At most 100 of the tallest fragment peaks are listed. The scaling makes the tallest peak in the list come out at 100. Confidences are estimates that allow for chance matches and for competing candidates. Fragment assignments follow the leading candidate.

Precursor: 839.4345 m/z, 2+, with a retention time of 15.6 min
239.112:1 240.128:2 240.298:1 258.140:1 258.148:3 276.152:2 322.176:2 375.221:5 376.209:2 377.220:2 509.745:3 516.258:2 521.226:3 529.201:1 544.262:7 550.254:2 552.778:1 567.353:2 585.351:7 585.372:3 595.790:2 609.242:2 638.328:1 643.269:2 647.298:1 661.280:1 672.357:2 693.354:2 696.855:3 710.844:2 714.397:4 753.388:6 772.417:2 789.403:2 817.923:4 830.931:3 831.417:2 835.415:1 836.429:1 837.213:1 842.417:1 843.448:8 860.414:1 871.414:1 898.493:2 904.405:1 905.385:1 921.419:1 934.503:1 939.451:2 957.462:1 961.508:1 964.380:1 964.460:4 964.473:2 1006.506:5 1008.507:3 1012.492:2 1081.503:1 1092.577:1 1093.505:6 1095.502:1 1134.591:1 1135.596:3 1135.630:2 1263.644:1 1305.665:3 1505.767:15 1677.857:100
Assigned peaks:
prec	1677.857
y7	843.448
y5	585.351
b9	1093.505
y3	375.221
y6	714.397
prec-NH3++	830.931
y2-H2O	258.148
y2	276.152
b10++	595.790
b12-NH3++	693.354
b8	964.473
y5-H2O	567.353
b7	835.415
Best candidate: PTIEEKHEEPIVEK (prob. 70%) / another sequence or form (prob. 30%)
Observed mass: 1676.854 Da

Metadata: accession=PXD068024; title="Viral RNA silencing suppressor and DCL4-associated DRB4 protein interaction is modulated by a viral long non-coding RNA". Species sampled: Nicotiana benthamiana. Agroinfiltrated leaves; biotin 200 µM for 6 h; RIPA lysis, desalting, streptavidin bead enrichment, on-bead trypsin digestion; nanoElute 2 with timsTOF Pro 2, DDA. Anti-Flag immunoprecipitation runs on Q Exactive Plus. Conditions of this sample: material: leaf; treatment: TurboID-EYFP-p14 (bait); extract: streptavidin enrichment of biotinylated proteins; dose: 200 µM biotin; time: 40 h post-infiltration plus 6 h biotin; method: timsTOF Pro 2, DDA. Digested with trypsin.